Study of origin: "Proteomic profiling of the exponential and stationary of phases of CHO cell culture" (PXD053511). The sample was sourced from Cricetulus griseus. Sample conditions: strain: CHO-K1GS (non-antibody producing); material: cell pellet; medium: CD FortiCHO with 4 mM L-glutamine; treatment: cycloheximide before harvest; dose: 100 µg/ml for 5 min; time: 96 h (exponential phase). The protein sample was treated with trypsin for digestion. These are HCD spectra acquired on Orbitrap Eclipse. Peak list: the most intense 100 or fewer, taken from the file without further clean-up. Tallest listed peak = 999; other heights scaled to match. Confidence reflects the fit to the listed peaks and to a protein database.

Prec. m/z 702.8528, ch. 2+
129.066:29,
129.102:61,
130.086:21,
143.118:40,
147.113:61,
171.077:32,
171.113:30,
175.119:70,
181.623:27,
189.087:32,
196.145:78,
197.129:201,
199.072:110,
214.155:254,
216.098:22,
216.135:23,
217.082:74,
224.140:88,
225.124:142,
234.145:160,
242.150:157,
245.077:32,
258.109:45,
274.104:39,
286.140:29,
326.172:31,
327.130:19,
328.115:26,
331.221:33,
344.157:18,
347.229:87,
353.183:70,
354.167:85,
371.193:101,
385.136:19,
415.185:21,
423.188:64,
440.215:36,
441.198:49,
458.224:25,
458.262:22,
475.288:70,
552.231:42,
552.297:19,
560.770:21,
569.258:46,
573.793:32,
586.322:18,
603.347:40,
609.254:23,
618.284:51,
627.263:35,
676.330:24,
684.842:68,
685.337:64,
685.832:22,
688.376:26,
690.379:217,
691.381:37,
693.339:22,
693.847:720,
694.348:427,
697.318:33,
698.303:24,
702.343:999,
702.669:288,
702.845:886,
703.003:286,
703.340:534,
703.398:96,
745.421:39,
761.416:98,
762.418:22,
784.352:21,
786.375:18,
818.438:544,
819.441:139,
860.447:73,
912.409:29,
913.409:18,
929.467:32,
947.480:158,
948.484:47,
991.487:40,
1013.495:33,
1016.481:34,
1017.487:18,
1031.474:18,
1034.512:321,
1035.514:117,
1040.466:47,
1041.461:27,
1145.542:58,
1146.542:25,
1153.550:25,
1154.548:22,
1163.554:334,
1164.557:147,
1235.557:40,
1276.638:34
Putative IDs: {"QLESEGASQQLSK": 0.99}
Modified residues: none | Molecular formula: C57H97N17O24 | Theoretical neutral mass: 1403.6892 Da | Error: +1.3 ppm | Explained intensity: 56%
Explained peaks:
precursor-H2O++	693.847
y8	818.438
precursor-H2O++ isotope	694.348
y11	1163.554
y10	1034.512
a2	214.155
y6	690.379
y2	234.145
y9	947.480
b2	242.150
y11 isotope	1164.557
b2-NH3	225.124
y8 isotope	819.441
y10 isotope	1035.514
int. ES-H2O	199.072
b3	371.193
y7	761.416
b2-H2O	224.140
y3	347.229
b3-NH3	354.167
int. ES	217.082
y4	475.288
b3-H2O	353.183
y1-H2O	129.102
y1	147.113
y11-H2O	1145.542
b4-NH3	441.198
b10-H2O	1040.466
y9 isotope	948.484
b5-H2O	569.258
int. EGA	258.109
y5	603.347
int. SEG	274.104
y6 isotope	691.381
b4-H2O	440.215
b6-NH3	627.263
y12	1276.638
b7-H2O	697.318
int. ES-CO	189.087
y9-H2O	929.467
int. GA	129.066
b9-H2O	912.409
b10-H2O isotope	1041.461
y11-H2O isotope	1146.542
b4	458.224
b11-H2O	1153.550
b7-NH3	698.303
y2-H2O	216.135
b11-H2O isotope	1154.548
y7 isotope	762.418
int. SQ	216.098
y4-NH3	458.262
b8-H2O	784.352
y1-NH3	130.086
y5-NH3	586.322
int. SQQ	344.157
b9-H2O isotope	913.409